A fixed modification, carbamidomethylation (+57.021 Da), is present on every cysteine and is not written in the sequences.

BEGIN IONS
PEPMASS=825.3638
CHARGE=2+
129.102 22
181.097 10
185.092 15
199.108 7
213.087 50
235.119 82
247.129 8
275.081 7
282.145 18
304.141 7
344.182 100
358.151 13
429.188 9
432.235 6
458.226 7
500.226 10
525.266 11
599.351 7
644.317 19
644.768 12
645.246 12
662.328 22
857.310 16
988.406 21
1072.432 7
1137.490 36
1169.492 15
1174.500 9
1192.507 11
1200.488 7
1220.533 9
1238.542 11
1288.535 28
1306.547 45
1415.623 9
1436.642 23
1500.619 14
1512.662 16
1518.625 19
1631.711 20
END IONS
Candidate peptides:
  HPSKPDPSGECNPDL (confidence 99%)
Modified residues: only the fixed ones
Calculated monoisotopic mass: 1648.7151 Da
Precursor mass error: -1.3 ppm
Intensity explained: 68%
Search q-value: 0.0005
Precursor neutral mass: 1648.713 Da
Specificity: one end was not made by the enzyme
Peak labels:
y2 247.129
y3 344.182
y4 458.226
y9 988.406
y11 1200.488
y13 1415.623
y14 1512.662
b2 235.119
b6 662.328
b11 1192.507
b12 1306.547
b14 1518.625
b3-H2O 304.141
b4-H2O 432.235
b6-H2O 644.317
b11-H2O 1174.500
b12-H2O 1288.535
b12-H2O^2 644.768
b14-H2O 1500.619
internal-PS 185.092
internal-PD 213.087
internal-CN 275.081
internal-PSKPD 525.266

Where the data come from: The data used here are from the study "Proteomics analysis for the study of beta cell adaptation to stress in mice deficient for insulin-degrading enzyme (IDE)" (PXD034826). Sample species: Mus musculus. Recorded for this sample: strain: NOD; material: pancreatic islets. Digestion enzyme: trypsin. Mass spectrometer: timsTOF. The software merged each recognised isotope cluster into one peak at charge 1.